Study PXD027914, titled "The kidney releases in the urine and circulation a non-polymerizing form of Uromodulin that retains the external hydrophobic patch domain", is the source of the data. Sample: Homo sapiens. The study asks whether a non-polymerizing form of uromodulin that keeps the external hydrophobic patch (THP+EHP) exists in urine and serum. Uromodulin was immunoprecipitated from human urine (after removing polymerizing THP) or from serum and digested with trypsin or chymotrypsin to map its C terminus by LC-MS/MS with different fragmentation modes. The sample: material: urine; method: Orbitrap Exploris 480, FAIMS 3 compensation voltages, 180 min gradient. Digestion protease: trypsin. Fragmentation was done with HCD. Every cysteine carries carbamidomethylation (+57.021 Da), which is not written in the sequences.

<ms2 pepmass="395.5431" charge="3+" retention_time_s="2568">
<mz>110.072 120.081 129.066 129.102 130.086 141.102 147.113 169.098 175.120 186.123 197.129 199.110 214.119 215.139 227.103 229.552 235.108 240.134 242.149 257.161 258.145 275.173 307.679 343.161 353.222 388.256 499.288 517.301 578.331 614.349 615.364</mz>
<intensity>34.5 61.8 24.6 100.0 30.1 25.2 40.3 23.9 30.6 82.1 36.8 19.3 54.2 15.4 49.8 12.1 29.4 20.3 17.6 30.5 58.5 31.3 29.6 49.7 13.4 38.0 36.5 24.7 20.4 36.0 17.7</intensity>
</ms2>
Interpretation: NVELDPEIQK
Reliability: 50%
Alternative assignments: NVEIDPEIQK - 50%
Measured neutral mass: 1183.607 Da
Identified fragments, taking the likeliest candidate:
mz,ion
129.102,y1-H2O
130.086,y1-NH3
147.113,y1
186.123,a2
199.110,int(PE-CO)
214.119,b2
227.103,int(PE)
242.149,int(IQ)
257.161,y2-H2O
258.145,y2-NH3
275.173,y2
307.679,y5++
343.161,b3
388.256,y3
499.288,y4-H2O
517.301,y4
614.349,y5